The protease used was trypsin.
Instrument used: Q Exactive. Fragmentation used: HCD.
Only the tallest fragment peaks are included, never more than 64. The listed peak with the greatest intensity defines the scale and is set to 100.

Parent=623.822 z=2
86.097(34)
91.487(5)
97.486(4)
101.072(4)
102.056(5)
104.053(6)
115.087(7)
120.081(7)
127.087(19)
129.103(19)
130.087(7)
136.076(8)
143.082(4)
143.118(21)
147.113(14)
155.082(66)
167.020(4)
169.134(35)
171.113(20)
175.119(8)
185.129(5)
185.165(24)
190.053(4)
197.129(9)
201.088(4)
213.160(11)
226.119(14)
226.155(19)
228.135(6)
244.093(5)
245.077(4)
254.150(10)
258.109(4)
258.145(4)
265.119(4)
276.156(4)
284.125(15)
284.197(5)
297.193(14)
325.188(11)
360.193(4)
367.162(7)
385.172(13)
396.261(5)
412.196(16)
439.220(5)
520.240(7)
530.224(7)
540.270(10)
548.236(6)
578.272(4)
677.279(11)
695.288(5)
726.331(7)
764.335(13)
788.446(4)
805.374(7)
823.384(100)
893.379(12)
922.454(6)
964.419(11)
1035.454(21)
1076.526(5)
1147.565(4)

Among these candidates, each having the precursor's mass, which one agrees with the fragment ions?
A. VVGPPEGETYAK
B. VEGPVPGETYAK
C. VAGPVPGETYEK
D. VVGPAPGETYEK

C - VAGPVPGETYEK.

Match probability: 99%
Peak assignments: immonium E = 102.056 | y1-H2O = 129.103 | y1-NH3 = 130.087 | immonium Y = 136.076 | a2 = 143.118 | y1 = 147.113 | b2 = 171.113 | int AGP = 226.119 | b3 = 228.135 | int GPV = 254.150 | y2-H2O = 258.145 | y2 = 276.156 | int PGE = 284.125 | a4 = 297.193 | b4 = 325.188 | int PGET = 385.172 | y7(2+) = 412.196 | y3 = 439.220 | y4 = 540.270 | int PGETY = 548.236 | int PGETYE = 677.279 | y6 = 726.331 | y7-H2O = 805.374 | y7 = 823.384 | y8 = 922.454 | y10 = 1076.526 | y11 = 1147.565